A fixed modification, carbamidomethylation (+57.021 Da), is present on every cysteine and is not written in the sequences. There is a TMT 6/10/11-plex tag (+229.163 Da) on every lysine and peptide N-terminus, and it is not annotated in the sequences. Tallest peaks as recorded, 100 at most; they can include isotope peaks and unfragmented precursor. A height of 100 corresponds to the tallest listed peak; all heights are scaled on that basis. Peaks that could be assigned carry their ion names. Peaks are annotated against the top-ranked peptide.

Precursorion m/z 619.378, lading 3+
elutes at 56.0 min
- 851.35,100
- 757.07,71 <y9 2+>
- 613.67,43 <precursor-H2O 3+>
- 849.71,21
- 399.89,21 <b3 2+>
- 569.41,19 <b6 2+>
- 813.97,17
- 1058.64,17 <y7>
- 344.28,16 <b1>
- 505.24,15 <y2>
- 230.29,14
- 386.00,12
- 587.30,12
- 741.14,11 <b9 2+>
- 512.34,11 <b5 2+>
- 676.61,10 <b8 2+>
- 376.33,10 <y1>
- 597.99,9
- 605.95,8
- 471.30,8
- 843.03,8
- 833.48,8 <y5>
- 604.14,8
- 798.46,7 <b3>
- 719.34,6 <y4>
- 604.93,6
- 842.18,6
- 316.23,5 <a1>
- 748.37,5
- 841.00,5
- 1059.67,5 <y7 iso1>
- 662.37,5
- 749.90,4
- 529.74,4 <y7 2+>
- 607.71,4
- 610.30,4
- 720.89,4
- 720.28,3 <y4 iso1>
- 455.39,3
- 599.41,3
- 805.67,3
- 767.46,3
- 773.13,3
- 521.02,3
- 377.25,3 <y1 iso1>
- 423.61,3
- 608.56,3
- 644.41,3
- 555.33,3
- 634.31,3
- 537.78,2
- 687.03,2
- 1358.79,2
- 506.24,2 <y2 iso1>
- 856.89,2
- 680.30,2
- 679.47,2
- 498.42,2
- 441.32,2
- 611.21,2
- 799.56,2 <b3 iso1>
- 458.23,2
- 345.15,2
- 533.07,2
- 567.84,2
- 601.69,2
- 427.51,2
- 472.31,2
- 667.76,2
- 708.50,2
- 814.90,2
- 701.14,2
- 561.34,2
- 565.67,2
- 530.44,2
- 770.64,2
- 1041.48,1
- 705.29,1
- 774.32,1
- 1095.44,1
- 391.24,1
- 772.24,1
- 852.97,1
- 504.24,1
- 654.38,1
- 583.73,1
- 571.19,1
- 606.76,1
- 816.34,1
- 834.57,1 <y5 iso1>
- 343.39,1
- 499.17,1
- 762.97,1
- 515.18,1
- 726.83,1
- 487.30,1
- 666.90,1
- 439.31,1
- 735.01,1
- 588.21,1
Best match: NPKPQNTIEK (firm, 99%)
Monoisotopic mass: 1855.1136 Da
Backbone bonds with an ion: 6 of 9
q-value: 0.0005
Taxon: Paratrimastix pyriformis
Order not fixed by the main ion series: P2-K3, P4-Q5, T7-I8

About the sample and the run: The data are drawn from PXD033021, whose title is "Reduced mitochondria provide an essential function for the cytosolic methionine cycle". This one is from Paratrimastix pyriformis. Sample details: material: cells; tmt channels: differential centrifugation subcellular fractions (LOPIT). The enzyme used for digestion was trypsin. The instrument was Orbitrap Fusion, and the fragmentation method was CID. Fragment m/z values are accurate only to about 0.5.